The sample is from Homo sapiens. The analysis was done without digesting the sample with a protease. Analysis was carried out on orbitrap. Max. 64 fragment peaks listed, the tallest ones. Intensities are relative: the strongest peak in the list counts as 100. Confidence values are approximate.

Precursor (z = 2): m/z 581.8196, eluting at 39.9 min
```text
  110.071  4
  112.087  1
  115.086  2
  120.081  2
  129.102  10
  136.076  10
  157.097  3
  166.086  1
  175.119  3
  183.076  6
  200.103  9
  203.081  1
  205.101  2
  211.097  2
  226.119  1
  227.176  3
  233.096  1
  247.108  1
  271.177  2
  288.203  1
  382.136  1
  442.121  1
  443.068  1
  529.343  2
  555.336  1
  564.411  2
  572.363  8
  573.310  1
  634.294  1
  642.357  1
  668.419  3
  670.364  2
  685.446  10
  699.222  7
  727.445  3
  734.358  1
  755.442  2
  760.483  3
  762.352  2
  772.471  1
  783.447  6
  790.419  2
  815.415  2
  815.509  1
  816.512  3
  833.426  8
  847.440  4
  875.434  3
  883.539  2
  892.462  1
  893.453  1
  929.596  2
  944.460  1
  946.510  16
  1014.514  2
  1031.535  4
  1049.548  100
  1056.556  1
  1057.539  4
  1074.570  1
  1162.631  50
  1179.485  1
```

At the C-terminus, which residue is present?
Leucine or isoleucine, symbol L/I.

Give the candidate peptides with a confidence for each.
AQYDRQIRL
Confidence in the match: 0.99

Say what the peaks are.
mz,ion
112.087,imm R-NH3
136.076,imm Y
183.076,b2-NH3
200.103,b2
271.177,y2-NH3
288.203,y2
529.343,y4
573.310,precursor-NH3²⁺
634.294,b5
668.419,y5-NH3
685.446,y5
734.358,a6
762.352,b6
783.447,y6-NH3
847.440,a7
875.434,b7
946.510,y7-NH3
1014.514,b8-NH3
1031.535,b8
1074.570,y8-NH3
1162.631,precursor

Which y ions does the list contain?
y2, y4 and y5.

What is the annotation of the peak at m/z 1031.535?
The ion at m/z 1031.535 is b8, corresponding to the first 8 residues (AQYDRQIR), charge 1+.

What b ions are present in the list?
b2, b5, b6, b7 and b8.